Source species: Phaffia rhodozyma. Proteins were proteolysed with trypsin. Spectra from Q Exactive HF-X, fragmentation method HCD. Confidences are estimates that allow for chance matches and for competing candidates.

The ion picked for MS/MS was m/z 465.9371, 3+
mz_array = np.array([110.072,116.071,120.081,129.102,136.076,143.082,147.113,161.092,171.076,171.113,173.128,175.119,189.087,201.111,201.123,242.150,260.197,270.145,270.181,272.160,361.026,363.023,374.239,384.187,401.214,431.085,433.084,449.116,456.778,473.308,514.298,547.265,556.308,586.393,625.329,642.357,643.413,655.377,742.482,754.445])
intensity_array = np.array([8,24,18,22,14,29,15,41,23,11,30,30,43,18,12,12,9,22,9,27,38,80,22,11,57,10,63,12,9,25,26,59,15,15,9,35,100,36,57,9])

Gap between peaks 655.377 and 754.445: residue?
A residue mass of 99.068, that of valine (V), matches the observed gap of 99.068.

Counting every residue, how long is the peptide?
Number of residues: 11.

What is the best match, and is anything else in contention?
1. K(+114.04)ALEVVQIPER	secure

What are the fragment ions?
175.12 (y1); 201.11 (y3^2+); 270.15 (b4-17^2+); 384.19 (y3-17); 401.21 (y3); 514.30 (y4); 556.31 (b4); 625.33 (y5-17); 642.36 (y5); 655.38 (b5); 754.45 (b6)
Probably mixed in: STVGLVNLK, charge 2, m/z 465.78; its peaks: 147.11 (y1); 189.09 (b2); 260.20 (y2); 374.24 (y3); 473.31 (y4); 586.39 (y5); 643.41 (y6); 742.48 (y7)